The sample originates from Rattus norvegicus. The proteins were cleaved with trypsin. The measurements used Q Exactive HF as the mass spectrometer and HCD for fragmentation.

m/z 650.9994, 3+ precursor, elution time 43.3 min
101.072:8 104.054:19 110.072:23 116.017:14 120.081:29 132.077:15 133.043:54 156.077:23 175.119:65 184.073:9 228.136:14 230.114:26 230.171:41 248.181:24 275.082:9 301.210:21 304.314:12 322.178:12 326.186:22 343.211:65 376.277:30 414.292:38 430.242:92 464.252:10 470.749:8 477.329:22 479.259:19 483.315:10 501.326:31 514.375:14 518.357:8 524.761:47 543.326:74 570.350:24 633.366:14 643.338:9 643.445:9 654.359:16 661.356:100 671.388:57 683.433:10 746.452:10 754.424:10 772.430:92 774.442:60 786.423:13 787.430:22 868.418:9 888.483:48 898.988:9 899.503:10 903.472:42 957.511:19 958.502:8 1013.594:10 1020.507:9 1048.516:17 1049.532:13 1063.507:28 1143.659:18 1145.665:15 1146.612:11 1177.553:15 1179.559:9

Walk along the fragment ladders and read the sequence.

With m/z 650.9994 and charge 3+, the precursor has a neutral mass of 1949.976 Da.

y series read C-terminus first; origin at water plus a proton (19.018):
y1 175.119: +156.101 = R
y3 343.211: +168.092 = a mass that would fit A + P
y4 430.242: +87.031 = S
y5 543.326: +113.084 = L/I
y6 671.388: +128.062 = Q
y7 772.430: +101.042 = T
y8 903.472: +131.042 = M
y9 1063.507: +160.035 = C(+57.02)
y10 1177.553: +114.046 = N
MH+ minus the last y ion: 773.43 = an open gap

b series, read from the N-terminus, beginning at a proton (1.007):
b1 301.210: +300.203 = A with the terminal +229.16
b2 414.292: +113.082 = L/I
b3 501.326: +87.034 = S
b4 661.356: +160.030 = C(+57.02)
b5 774.442: +113.086 = L/I
b6 888.483: +114.041 = N
b7 1048.516: +160.033 = C(+57.02)
b8 1179.559: +131.043 = M

That gives (+229.16)-ALSC(+57.02)LNC(+57.02)MTQLS(168.092 Da)R; these steps do not settle the rest. L stands for leucine or isoleucine, which have the same mass.

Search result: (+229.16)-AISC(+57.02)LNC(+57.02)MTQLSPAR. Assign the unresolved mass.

168.092 = PA (calculated 168.090)
Its calculated mass is 1949.969 Da, and the precursor gives 1949.976.

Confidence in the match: 0.99
Assignments:
  661.36 b4
  772.43 y7
  430.24 y4
  543.33 y5
  343.21 y3
  175.12 y1
  774.44 b5
  671.39 y6
  133.04 imm C(cam)
  888.48 b6
  903.47 y8
  230.17 tag ion
  414.29 b2
  501.33 b3
  1063.51 y9
  230.11 internal-TQ
  326.19 y3-NH3
  301.21 b1
  104.05 imm M
  1048.52 b7
  654.36 y6-NH3
  1177.55 y10
  633.37 a4
  228.14 internal-LN
  754.42 y7-H2O
  483.32 b3-H2O
  1179.56 b8
  275.08 internal-NC(+57.02)
  643.34 b4-H2O
  101.07 imm Q